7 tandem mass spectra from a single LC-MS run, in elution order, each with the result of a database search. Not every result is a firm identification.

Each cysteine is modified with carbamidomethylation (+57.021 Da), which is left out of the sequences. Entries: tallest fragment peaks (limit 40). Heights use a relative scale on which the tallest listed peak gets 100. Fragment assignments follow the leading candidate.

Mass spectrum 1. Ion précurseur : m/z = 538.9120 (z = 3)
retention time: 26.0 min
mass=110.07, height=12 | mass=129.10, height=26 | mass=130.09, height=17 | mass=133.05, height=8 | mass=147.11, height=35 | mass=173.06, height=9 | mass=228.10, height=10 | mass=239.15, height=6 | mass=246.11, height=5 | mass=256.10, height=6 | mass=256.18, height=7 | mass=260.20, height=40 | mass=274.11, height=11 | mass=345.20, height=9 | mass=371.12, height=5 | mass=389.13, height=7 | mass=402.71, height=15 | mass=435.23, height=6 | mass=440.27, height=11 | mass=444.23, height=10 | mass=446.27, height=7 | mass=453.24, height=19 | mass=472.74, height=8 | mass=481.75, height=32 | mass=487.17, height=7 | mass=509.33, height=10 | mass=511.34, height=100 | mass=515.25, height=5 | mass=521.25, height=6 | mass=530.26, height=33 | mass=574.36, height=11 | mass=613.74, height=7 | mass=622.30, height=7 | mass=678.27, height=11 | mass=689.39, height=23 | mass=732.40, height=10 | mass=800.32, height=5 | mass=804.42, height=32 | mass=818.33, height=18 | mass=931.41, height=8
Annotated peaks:
110.07  immonium H
129.10  y1-18
130.09  y1-17
133.05  immonium C(cam)
147.11  y1
260.20  y2
435.23  y8^2
487.17  b4
515.25  y9^2
613.74  b11^2
622.30  y11^2
678.27  b12^2
732.40  y7
Plausible peptides:
1. QT[Dehydrated]CDVCHGTGQEIK | more likely than not, 75%
2. QTCD[Dehydrated]VCHGTGQEIK | less likely, 15%
Positional isomers that this scan does not fully resolve.
Observed mass: 1613.714 Da

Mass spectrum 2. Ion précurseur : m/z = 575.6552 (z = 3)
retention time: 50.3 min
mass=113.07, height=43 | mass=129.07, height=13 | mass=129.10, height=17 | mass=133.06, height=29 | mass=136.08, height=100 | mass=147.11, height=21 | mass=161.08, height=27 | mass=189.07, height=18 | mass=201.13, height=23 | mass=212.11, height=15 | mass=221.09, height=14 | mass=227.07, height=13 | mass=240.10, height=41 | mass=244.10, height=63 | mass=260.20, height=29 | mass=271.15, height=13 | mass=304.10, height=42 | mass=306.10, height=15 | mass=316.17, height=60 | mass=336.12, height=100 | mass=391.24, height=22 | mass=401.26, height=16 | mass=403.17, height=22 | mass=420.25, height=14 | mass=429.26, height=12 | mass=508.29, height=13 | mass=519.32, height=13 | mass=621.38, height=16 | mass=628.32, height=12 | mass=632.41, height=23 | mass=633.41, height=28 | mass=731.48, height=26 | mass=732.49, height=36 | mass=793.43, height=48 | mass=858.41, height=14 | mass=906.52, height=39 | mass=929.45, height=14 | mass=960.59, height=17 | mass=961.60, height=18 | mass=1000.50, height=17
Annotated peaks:
271.15  y5^2
628.32  y6
858.41  y8
929.45  y9
1000.50  y10
Plausible peptides:
1. LGIQTIVAATESGHTAR | highly likely, 85%
Observed mass: 1723.944 Da

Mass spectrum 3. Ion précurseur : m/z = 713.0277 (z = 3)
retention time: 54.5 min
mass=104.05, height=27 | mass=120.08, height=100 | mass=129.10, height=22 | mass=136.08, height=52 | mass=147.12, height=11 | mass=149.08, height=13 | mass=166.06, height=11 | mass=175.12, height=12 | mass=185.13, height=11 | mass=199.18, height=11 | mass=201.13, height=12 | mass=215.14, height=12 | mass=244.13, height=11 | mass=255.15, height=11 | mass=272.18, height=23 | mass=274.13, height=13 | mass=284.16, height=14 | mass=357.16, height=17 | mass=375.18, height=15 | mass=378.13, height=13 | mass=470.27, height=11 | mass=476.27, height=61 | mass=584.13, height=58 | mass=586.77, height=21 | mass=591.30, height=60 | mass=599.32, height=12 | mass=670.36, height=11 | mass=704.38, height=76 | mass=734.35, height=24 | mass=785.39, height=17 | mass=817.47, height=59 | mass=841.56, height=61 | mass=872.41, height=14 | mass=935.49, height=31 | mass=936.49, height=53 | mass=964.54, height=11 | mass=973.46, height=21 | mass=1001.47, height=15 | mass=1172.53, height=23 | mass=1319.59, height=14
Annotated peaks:
120.08  immonium F
175.12  y1
185.13  internal-LA
255.15  y2-17
272.18  y2
476.27  y4
586.77  b11^2
591.30  y5
599.32  b5
670.36  b6
704.38  y6
785.39  b7
817.47  y7
964.54  y8
1001.47  b9
1172.53  b11
1319.59  b12
Plausible peptides:
1. ERLAEADTDNGFLLDGFPR with an M+1 precursor | almost certain, 99%
Observed mass: 2136.061 Da (M+1 peak)

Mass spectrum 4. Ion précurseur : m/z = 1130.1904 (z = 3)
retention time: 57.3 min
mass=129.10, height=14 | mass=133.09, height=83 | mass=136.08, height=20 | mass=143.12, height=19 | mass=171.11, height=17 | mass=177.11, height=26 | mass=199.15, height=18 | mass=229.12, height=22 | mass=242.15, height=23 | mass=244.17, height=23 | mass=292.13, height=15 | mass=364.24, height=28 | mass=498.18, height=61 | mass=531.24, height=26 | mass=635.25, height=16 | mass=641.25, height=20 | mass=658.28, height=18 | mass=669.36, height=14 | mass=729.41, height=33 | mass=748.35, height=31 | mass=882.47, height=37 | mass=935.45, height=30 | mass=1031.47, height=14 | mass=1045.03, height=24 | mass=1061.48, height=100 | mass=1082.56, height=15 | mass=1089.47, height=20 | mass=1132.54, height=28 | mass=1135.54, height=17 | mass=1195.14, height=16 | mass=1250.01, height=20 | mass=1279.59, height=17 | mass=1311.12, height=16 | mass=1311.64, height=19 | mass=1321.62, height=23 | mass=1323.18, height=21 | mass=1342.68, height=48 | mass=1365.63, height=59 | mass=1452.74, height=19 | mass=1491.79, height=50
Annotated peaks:
136.08  immonium Y
229.12  b2
531.24  y9^2
641.25  b6-17
658.28  b6
669.36  internal-PTLELN[Deamidated]
748.35  y6
1031.47  y18^2
1061.48  y9
1279.59  y11
1365.63  y24^2
Plausible peptides:
1. LDENGEPTLELN[Deamidated]DKGGYFDFAPTDLGENCR with an M+1 precursor | about even, 55%
Observed mass: 3387.549 Da (M+1 peak)

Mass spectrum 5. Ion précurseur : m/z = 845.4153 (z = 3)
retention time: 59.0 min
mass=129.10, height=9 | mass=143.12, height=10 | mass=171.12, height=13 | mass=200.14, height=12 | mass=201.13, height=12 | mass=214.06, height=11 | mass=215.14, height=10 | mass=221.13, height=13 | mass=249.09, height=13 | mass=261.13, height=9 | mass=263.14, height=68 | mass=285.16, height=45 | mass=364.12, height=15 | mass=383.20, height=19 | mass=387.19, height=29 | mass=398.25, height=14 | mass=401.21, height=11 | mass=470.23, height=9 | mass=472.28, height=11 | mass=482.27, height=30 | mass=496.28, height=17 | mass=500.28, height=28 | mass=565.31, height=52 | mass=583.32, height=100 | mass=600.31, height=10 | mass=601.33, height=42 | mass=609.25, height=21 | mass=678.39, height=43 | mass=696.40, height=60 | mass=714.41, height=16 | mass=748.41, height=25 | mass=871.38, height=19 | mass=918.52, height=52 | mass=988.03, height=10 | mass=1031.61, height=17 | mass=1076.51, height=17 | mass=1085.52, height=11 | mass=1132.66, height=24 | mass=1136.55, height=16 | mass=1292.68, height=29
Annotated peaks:
249.09  b2
263.14  y2
364.12  b3
470.23  b5-64
871.38  y7
1076.51  b10
1085.52  y9
1136.55  b20^2
Plausible peptides:
1. TM[Oxidation]DIGGDKELPYLTLPHEMNPF | highly likely, 90%
Observed mass: 2533.224 Da

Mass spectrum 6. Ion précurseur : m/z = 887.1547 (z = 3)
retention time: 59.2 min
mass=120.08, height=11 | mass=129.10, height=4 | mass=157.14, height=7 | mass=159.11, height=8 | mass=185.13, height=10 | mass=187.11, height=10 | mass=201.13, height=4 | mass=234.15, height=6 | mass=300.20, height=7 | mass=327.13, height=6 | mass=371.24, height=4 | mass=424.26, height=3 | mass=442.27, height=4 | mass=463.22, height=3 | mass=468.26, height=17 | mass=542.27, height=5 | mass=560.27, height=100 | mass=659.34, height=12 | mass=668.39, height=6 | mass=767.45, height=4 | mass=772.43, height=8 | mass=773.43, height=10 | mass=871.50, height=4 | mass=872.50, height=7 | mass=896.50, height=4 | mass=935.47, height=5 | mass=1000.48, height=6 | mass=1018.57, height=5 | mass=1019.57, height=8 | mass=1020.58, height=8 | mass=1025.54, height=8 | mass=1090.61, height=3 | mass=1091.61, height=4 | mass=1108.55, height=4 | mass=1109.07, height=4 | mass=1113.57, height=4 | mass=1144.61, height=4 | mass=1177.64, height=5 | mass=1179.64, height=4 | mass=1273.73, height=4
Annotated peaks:
129.10  y1-18
159.11  a2
187.11  b2
234.15  y2
300.20  b3
424.26  b5-18
442.27  b5
468.26  y4
668.39  y6
767.45  y7
896.50  y8
1025.54  y9
Plausible peptides:
1. SVLAAIDTYKELGATVEEVSLPHSK with an M+2 precursor | highly likely, 90%
Observed mass: 2658.442 Da (M+2 peak)

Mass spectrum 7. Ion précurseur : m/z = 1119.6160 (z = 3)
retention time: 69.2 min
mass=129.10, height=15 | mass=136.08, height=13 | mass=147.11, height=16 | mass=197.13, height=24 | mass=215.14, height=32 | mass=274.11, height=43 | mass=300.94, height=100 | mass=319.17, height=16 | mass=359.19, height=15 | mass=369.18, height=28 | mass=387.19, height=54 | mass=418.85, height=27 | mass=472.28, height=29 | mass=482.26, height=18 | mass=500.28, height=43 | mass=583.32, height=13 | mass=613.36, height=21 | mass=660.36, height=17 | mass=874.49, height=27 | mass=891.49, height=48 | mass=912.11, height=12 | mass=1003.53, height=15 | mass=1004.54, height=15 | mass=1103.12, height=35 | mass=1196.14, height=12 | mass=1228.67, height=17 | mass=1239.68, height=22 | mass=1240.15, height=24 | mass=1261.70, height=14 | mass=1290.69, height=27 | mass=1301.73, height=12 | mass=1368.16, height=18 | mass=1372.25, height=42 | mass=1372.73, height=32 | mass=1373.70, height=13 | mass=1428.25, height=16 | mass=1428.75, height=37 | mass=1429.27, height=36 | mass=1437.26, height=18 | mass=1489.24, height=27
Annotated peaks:
129.10  y1-18
136.08  immonium Y
147.11  y1
274.11  b3
359.19  a4
369.18  b4-18
387.19  b4
472.28  a5
482.26  b5-18
500.28  b5
613.36  b6
891.49  y7
1103.12  y19^2
1196.14  y21^2
1228.67  y10-18
1239.68  y22^2
1428.25  y25^2
1428.75  y25^2 M+1
Plausible peptides:
1. TGDLIIYTSADPVLQIAAHEEIIPLEELYK with an M+2 precursor | highly likely, 90%
Observed mass: 3355.826 Da (M+2 peak)

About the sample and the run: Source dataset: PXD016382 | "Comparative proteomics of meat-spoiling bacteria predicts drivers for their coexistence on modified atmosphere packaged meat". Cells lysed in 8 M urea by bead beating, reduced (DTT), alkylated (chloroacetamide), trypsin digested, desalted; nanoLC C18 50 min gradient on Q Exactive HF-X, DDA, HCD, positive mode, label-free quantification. Conditions of this sample: material: bacterial cells; medium: meat simulation medium; time: exponential growth phase. The protease here was trypsin. Data were collected with HCD fragmentation on Q Exactive HF-X.